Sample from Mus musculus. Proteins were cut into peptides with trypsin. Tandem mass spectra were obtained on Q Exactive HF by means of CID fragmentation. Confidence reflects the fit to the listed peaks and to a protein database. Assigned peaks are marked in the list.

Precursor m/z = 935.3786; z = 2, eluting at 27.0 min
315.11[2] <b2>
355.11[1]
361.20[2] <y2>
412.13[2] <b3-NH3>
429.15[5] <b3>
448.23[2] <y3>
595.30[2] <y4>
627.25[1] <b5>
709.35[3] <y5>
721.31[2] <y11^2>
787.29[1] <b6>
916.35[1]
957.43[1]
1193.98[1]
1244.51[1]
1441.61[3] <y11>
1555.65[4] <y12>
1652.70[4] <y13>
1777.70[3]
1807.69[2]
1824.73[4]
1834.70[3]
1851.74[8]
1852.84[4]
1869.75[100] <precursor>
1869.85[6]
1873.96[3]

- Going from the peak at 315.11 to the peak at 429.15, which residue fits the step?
  The difference is 114.04, which corresponds to asparagine (N), residue mass 114.04.

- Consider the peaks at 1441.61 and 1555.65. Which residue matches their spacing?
  They sit 114.04 apart, and that matches asparagine (N) (residue mass 114.04).

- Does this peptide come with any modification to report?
  Yes. Reportable: carbamidomethylation on the N-terminus, carbamidomethylation on C1 and carbamidomethylation on C6.

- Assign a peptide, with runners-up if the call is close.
  (+57.02)-C(+57.02)PNPTC(+57.02)ENMNFSWR
Certainty: 90%

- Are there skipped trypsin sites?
  Missed sites: 0.

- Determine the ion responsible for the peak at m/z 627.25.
  The ion b5 gives the peak at m/z 627.25; it corresponds to the first 5 residues (CPNPT), charge 1+.